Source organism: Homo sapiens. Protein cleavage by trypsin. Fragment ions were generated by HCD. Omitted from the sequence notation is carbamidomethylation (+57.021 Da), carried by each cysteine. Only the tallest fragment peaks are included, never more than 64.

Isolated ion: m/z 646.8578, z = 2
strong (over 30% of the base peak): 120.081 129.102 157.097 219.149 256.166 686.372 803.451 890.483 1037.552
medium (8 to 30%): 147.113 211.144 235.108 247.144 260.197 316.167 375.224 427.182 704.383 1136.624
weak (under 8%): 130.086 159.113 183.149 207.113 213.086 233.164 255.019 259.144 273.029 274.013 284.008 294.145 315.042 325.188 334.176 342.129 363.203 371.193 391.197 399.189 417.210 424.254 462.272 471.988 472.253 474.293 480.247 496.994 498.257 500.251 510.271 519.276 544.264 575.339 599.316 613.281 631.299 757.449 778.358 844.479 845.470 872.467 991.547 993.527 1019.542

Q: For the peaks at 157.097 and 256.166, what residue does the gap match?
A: It works out to 99.069, which fits valine (V) (residue mass 99.068).

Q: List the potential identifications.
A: GVVFN(deam)VTTVDLK
Confidence: 99%

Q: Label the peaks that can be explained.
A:
- 147.11: y1
- 260.20: y2
- 375.22: y3
- 474.29: y4
- 575.34: y5
- 890.48: y8
- 1037.55: y9
- 519.28: y9++
- 1136.62: y10
- 157.10: b2
- 256.17: b3
- 130.09: y1-NH3
- 757.45: y7-H2O
- 872.47: y8-H2O
- 1019.54: y9-H2O
- 510.27: y9-H2O++
- 500.25: b5-H2O
- 599.32: b6-H2O
- 129.10: a2
- 219.15: internal VF-CO
- 247.14: internal VF
- 120.08: immonium F

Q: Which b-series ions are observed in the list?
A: b2 and b3.